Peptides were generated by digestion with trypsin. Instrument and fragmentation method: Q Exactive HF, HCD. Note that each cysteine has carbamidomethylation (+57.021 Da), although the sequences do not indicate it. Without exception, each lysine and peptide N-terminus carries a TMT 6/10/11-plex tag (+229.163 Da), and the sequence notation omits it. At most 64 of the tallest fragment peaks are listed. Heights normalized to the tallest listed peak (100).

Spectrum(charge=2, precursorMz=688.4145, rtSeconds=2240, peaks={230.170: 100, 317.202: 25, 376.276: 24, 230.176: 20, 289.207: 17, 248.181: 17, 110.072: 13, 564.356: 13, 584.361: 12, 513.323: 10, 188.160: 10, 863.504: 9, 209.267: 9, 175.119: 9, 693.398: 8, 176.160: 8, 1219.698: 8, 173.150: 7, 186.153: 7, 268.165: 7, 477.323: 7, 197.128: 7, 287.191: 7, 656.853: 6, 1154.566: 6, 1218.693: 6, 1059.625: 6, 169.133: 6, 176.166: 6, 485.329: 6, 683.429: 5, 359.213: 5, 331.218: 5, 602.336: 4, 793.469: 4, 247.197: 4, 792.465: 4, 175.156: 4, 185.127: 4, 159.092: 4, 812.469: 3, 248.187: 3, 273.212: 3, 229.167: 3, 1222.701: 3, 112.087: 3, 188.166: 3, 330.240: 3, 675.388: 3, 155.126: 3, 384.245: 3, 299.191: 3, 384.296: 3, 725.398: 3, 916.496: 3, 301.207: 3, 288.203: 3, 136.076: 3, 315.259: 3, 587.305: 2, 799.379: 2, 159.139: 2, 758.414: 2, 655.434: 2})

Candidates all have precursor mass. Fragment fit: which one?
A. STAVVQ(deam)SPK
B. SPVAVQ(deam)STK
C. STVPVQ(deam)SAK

Option B. Matched fragment ions of the b and y series: 3 for A, 12 for B and 3 for C.

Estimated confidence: 0.99
Marked peaks: intact tag = 230.17, int PVA = 268.17, a1 = 289.21, b1 = 317.20, y1 = 376.28, y2 = 477.32, a3 = 485.33, b3 = 513.32, y3 = 564.36, b4 = 584.36, a5 = 655.43, y4-H2O = 675.39, b5 = 683.43, y4 = 693.40, y5 = 792.47, y5 isotope = 793.47, b6 = 812.47, y6 = 863.50, y8 = 1059.63